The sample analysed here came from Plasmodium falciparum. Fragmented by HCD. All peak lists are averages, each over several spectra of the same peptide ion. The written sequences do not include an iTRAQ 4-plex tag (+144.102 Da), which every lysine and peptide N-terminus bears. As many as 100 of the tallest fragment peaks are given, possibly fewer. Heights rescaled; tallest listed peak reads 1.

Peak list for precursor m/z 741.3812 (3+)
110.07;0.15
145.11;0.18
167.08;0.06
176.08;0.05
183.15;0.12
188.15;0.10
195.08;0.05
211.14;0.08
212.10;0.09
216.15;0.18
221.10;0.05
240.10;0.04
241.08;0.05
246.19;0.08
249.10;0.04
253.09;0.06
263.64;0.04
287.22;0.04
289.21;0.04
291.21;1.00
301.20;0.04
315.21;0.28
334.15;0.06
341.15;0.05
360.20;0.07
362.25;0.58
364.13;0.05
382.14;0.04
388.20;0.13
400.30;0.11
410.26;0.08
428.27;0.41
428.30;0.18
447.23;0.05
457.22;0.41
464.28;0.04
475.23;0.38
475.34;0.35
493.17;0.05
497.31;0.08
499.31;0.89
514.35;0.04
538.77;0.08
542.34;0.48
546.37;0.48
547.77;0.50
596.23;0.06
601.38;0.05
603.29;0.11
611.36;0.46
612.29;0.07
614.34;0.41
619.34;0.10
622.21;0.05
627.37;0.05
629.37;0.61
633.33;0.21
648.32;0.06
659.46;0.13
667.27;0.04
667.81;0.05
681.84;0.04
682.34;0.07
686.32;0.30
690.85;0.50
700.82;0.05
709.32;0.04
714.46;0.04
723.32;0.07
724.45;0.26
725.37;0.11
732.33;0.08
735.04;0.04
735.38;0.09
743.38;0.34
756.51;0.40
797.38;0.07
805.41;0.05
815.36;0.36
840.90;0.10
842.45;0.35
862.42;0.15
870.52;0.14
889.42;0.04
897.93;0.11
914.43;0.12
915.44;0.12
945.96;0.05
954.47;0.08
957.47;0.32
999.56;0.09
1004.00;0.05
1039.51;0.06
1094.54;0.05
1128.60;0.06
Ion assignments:
m/z 291.21: y1
m/z 428.27: y2
m/z 499.31: y3
m/z 614.34: y4
m/z 743.38: y5
m/z 842.45: y6
m/z 957.47: y7
m/z 1094.54: y8
m/z 547.77: y8 2+
m/z 612.29: y9 2+
m/z 797.38: y12 2+
m/z 840.90: y13 2+
m/z 954.47: y15 2+
m/z 1004.00: y16 2+
m/z 216.15: b1
m/z 315.21: b2
m/z 428.30: b3
m/z 542.34: b4
m/z 629.37: b5
m/z 870.52: b7
m/z 999.56: b8
m/z 1128.60: b9
m/z 633.33: b10 2+
m/z 690.85: b11 2+
m/z 862.42: b14 2+
m/z 410.26: y2-H2O
m/z 725.37: y5-H2O
m/z 538.77: y8-H2O 2+
m/z 603.29: y9-H2O 2+
m/z 667.81: y10-H2O 2+
m/z 732.33: y11-NH3 2+
m/z 945.96: y15-NH3 2+
m/z 611.36: b5-H2O
m/z 724.45: b6-H2O
m/z 681.84: b11-H2O 2+
m/z 682.34: b11-NH3 2+
m/z 889.42: b15-NH3 2+
m/z 188.15: a1
m/z 287.22: a2
m/z 400.30: a3
m/z 514.35: a4
m/z 601.38: a5
m/z 735.38: p-H2O 3+
m/z 253.09: internal HD
m/z 364.13: internal EHD-H2O
m/z 382.14: internal EHD
m/z 110.07: immonium H
m/z 145.11: intact tag
Interpretation: AVLNSIQEEHDVEDAHK
Reliability: 0.99
Modifications: only the fixed ones
Elemental formula: C89[13C]6H152N26[15N]2O33
Calculated mass: 2221.1219 Da
Backbone bonds with an ion: 15 of 16